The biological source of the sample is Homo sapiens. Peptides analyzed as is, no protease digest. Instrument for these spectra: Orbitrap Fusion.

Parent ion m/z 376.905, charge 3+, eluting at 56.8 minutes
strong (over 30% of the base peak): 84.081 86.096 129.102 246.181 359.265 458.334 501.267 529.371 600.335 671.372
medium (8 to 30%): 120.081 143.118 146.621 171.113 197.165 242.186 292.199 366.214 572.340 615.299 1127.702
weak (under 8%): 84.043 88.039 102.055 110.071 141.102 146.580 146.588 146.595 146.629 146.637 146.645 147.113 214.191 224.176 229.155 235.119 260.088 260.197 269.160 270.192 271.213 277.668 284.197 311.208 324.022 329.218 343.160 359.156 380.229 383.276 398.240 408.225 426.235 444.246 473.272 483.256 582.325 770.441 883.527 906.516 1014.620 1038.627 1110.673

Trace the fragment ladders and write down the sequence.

The precursor ion (m/z 376.905, charge 3+) has a neutral mass of 1127.693 Da.

y series, read from the C-terminus, beginning at water plus a proton (19.018):
y2 246.181: +227.163 = a gap, perhaps K + V
y3 359.265: +113.084 = L/I
y4 458.334: +99.069 = V
y5 529.371: +71.037 = A
Spacing between the final y ion and MH+: 599.33 = a gap (residues unknown)

b ladder, read from the N-terminal end, beginning with a proton (1.007):
b2 242.186: +241.179 = a gap, perhaps K + L/I
b3 329.218: +87.032 = S
b4 444.246: +115.028 = D
b5 501.267: +57.021 = G
b6 600.335: +99.068 = V
b7 671.372: +71.037 = A
b8 770.441: +99.069 = V
b9 883.527: +113.086 = L/I
From the last b ion to the whole peptide (MH+, less water): 227.16 = a gap, perhaps K + V

The steps fix <gap 241.179>SDGVAVL<gap 227.163>, where a mass stands for residues that they leave open. Any L could be I.

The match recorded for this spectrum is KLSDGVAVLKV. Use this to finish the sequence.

241.179 Da is KL, whose residues add up to 241.179.
227.163 Da is KV, whose residues add up to 227.163.
Its calculated mass is 1127.691 Da, and the precursor gives 1127.693.

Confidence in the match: near certain
Peak annotations: 84.08 (K-NH3 immonium), 86.10 (L/I immonium), 88.04 (D immonium), 143.12 (int. VA-CO), 171.11 (int. VA), 214.19 (a2), 224.18 (b2-H2O), 229.16 (y2-NH3), 242.19 (b2), 246.18 (y2), 260.09 (int. SDG), 284.20 (int. AVL), 311.21 (b3-H2O), 329.22 (b3), 343.16 (int. DGVA), 359.16 (int. SDGV), 359.27 (y3), 426.24 (b4-H2O), 444.25 (b4), 458.33 (y4), 473.27 (a5), 483.26 (b5-H2O), 501.27 (b5), 529.37 (y5), 572.34 (a6), 582.33 (b6-H2O), 600.34 (b6), 671.37 (b7), 770.44 (b8), 883.53 (b9)